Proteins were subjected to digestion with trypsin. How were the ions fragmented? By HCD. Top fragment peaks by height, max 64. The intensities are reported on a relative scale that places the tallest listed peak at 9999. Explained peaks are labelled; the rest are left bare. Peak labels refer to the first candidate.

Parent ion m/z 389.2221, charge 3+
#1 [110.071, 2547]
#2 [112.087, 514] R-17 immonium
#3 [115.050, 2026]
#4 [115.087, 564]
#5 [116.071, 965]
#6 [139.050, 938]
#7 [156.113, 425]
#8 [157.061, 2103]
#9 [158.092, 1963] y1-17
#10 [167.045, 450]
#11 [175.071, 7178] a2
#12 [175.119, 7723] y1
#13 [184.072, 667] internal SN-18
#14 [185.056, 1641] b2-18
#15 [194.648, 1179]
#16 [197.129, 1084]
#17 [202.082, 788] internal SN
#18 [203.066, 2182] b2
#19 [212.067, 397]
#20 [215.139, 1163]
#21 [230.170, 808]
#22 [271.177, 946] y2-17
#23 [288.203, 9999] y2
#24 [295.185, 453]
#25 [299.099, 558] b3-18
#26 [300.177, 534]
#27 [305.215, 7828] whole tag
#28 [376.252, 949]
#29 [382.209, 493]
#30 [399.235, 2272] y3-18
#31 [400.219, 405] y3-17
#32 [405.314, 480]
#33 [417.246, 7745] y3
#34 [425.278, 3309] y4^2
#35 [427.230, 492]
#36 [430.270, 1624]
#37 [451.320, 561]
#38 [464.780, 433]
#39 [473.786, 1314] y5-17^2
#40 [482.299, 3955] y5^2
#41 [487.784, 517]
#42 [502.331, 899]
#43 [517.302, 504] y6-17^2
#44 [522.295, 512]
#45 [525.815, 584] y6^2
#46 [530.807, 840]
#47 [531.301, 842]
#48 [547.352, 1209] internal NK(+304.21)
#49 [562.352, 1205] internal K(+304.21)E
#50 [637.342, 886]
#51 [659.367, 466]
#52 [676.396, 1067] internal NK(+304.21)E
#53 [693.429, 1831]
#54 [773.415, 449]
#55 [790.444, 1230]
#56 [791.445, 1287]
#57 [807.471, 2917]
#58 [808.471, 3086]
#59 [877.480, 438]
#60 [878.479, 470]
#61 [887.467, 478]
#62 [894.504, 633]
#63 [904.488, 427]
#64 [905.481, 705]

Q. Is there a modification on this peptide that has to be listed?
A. Yes, specifically a TMTpro tag on K4.

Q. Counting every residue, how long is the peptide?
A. 7 residues long.

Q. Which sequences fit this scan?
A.
1. DSNK(+304.21)EIR 0.99

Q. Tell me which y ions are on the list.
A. y1, y2, y3, y4, y5 and y6.

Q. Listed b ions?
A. b2.

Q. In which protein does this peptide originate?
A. Inositol 1,4,5-trisphosphate-gated calcium channel ITPR1 (Itpr1, P11881, Mus musculus), residues 702 to 708.

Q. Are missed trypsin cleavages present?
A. Count: 1. Location: after K4.